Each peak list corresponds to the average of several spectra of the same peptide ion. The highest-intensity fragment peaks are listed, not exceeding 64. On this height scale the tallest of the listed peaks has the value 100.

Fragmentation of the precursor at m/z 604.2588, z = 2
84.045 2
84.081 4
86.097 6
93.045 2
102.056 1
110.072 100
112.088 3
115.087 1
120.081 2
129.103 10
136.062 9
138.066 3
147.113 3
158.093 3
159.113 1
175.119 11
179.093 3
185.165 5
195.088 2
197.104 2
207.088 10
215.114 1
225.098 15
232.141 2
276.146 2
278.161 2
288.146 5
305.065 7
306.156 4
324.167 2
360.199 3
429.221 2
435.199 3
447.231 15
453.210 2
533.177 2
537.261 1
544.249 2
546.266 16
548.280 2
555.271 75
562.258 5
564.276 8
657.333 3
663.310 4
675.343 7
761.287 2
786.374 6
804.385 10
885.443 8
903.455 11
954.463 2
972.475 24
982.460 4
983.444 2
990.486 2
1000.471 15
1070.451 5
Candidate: HS(ph)VELDSQGR
Certainty: high
Other contenders: none in contention
Molecular formula: C45H75N16O21P | Backbone bonds with an ion: 9 of 9 | Taxon: Escherichia coli | Stretches of unproven order: none
Explained peaks:
y1+ 175.12
y2+ 232.14
y3+ 360.20
y4+ 447.23
y5+ 562.26
y6+ 675.34
y7+ 804.39
y8+ 903.46
y9+ 1070.45
b2+ 305.07
b4+ 533.18
b6+ 761.29
y1-NH3+ 158.09
y2-NH3+ 215.11
y4-H2O+ 429.22
y5-H2O+ 544.25
y6-H2O+ 657.33
y7-H2O+ 786.37
y8-H2O+ 885.44
y9-H3PO4+ 972.48
b2-H3PO4+ 207.09
b3-H3PO4+ 306.16
b4-H3PO4+ 435.20
b5-H3PO4+ 548.28
b6-H3PO4+ 663.31
precursor-H3PO4++ 555.27
immonium E-H2O 84.05
immonium L/I 86.10
immonium E 102.06
immonium H 110.07
immonium R-NH3 112.09

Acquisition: The sample was taken from Escherichia coli. Frag. method: HCD.